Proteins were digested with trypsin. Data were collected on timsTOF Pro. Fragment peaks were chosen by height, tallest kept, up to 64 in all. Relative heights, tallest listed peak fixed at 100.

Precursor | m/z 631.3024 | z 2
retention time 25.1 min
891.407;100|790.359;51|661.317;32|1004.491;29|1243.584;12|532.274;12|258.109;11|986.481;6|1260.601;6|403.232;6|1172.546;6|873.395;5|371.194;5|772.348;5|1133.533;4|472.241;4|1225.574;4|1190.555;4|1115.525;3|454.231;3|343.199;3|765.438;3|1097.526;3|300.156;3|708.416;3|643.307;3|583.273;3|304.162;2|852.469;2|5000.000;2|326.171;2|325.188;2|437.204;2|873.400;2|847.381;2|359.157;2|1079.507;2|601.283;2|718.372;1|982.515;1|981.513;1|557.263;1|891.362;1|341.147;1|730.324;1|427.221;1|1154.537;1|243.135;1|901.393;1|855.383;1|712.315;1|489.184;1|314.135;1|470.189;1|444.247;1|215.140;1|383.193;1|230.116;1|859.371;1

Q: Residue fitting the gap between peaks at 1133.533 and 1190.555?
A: The gap amounts to 57.022; the matching residue is glycine (G) at residue mass 57.021.

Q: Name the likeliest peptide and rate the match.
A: AGELTEEEVER
P(correct): 99%
Next best: none found

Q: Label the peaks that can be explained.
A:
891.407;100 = y(7)|790.359;51 = y(6)|661.317;32 = y(5)|1004.491;29 = y(8)|1243.584;12 = n/a|532.274;12 = y(4)|258.109;11 = b(3)|986.481;6 = y(8)-H2O|1260.601;6 = n/a|403.232;6 = y(3)|1172.546;6 = y(10)-H2O|873.395;5 = y(7)-H2O|371.194;5 = b(4)|772.348;5 = y(6)-H2O|1133.533;4 = y(9)|472.241;4 = b(5)|1225.574;4 = n/a|1190.555;4 = y(10)|1115.525;3 = y(9)-H2O|454.231;3 = b(5)-H2O|343.199;3 = a(4)|765.438;3 = n/a|1097.526;3 = n/a|300.156;3 = internal-GEL|708.416;3 = n/a|643.307;3 = y(5)-H2O|583.273;3 = b(6)-H2O|304.162;2 = y(2)|852.469;2 = n/a|5000.000;2 = n/a|326.171;2 = n/a|325.188;2 = n/a|437.204;2 = y(7)-H2O++|873.400;2 = n/a|847.381;2 = n/a|359.157;2 = n/a|1079.507;2 = n/a|601.283;2 = b(6)|718.372;1 = n/a|982.515;1 = n/a|981.513;1 = n/a|557.263;1 = n/a|891.362;1 = n/a|341.147;1 = n/a|730.324;1 = b(7)|427.221;1 = n/a|1154.537;1 = n/a|243.135;1 = internal-EL|901.393;1 = n/a|855.383;1 = n/a|712.315;1 = b(7)-H2O|489.184;1 = internal-TEEE|314.135;1 = n/a|470.189;1 = n/a|444.247;1 = a(5)|215.140;1 = internal-LT|383.193;1 = n/a|230.116;1 = a(3)|859.371;1 = b(8)

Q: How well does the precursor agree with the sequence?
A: The deviation from the calculated m/z of 631.2990 is +5.4 ppm.

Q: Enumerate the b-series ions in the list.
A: b3, b4, b5, b6, b7 and b8.